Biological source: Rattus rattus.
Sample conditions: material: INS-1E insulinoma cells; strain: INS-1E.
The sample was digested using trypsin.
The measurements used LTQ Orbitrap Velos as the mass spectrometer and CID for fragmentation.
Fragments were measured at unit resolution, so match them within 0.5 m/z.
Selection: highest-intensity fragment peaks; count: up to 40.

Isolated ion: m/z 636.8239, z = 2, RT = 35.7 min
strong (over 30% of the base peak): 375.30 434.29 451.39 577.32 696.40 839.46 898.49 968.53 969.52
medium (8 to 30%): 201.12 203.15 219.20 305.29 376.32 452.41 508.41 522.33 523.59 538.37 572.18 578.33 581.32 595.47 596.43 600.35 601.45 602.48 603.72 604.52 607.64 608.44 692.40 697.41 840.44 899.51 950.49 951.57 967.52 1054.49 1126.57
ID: [iTRAQ8plex]-EFDSDSLR
Confidence: 0.95
Intensity explained: 51%; Bonds covered: 4 of 7; Residues whose order the peaks leave open: S4-D5, S6-R8
Explained peaks: y3 at 375.30, y5 at 577.32, y6 at 692.40, y7 at 839.46, b1 at 434.29, b2 at 581.32, b3 at 696.40, b5 at 898.49, b6-H2O at 967.52, y3 isotope at 376.32, y5 isotope at 578.33, b3 isotope at 697.41, y7 isotope at 840.44, b5 isotope at 899.51